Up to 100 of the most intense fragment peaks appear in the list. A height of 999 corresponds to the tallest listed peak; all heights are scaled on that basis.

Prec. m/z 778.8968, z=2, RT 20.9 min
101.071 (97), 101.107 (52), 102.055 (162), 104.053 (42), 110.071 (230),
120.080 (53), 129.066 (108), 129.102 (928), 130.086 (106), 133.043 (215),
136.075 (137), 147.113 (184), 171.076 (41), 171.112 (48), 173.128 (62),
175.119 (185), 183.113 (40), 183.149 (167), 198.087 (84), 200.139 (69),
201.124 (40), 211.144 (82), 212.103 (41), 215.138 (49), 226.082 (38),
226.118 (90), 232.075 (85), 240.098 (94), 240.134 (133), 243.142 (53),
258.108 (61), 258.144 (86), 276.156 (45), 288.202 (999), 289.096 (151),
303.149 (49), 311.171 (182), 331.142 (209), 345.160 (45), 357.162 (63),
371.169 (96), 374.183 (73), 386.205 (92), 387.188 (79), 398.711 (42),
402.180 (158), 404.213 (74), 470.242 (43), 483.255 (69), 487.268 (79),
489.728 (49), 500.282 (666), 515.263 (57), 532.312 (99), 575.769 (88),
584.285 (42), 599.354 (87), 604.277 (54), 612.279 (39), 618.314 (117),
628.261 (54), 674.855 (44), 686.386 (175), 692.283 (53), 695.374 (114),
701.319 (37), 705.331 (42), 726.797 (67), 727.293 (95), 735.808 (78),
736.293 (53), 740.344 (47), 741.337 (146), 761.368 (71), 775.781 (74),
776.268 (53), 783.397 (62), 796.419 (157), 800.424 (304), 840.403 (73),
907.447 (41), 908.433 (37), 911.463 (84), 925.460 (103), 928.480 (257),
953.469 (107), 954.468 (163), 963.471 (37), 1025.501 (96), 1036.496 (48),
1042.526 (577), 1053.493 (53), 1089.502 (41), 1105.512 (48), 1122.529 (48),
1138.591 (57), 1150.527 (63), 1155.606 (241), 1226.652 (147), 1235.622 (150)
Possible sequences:
1) LGC(+57.02)ALNQNSVPDIR (prob. 99%)
Precursor mass error: +0.9 ppm
Bond coverage: 11 of 13
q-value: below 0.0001
Measured neutral mass: 1555.779 Da
Assigned peaks:
- 101.071: Imm-Q
- 133.043: Imm-C(cam)
- 171.112: b2
- 175.119: y1
- 288.202: y2
- 289.096: GC(+57.02)A internal
- 303.149: a3
- 331.142: b3
- 345.160: C(+57.02)AL internal
- 374.183: a4
- 386.205: y3-NH3
- 402.180: b4
- 483.255: y4-NH3
- 487.268: a5
- 500.282: y4
- 515.263: b5
- 599.354: y5
- 612.279: b6-NH3
- 686.386: y6
- 740.344: b7-NH3
- 783.397: y7-NH3
- 800.424: y7
- 911.463: y8-NH3
- 928.480: y8
- 1025.501: y9-NH3
- 1042.526: y9
- 1138.591: y10-NH3
- 1155.606: y10
- 1226.652: y11

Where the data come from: Digested with trypsin. MS/MS acquired on Orbitrap Exploris 480.